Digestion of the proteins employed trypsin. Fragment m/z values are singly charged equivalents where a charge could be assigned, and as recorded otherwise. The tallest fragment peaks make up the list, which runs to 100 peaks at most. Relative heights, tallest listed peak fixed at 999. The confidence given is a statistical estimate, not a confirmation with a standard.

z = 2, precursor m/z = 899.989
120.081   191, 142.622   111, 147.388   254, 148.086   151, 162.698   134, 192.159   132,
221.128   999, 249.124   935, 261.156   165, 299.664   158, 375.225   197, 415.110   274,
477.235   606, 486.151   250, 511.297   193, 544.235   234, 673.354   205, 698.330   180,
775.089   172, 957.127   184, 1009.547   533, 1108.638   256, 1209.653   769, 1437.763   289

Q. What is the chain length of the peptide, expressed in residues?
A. The peptide is 15 residues long.

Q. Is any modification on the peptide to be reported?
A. None.

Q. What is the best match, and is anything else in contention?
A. {"TFLDLTVQQIEHLNK": "99%"}

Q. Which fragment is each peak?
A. 120.081 -> F immonium, 221.128 -> a2, 249.124 -> b2, 261.156 -> y2, 477.235 -> b4, 511.297 -> y4, 673.354 -> b6-H2O, 1009.547 -> y8, 1209.653 -> y10, 1437.763 -> y12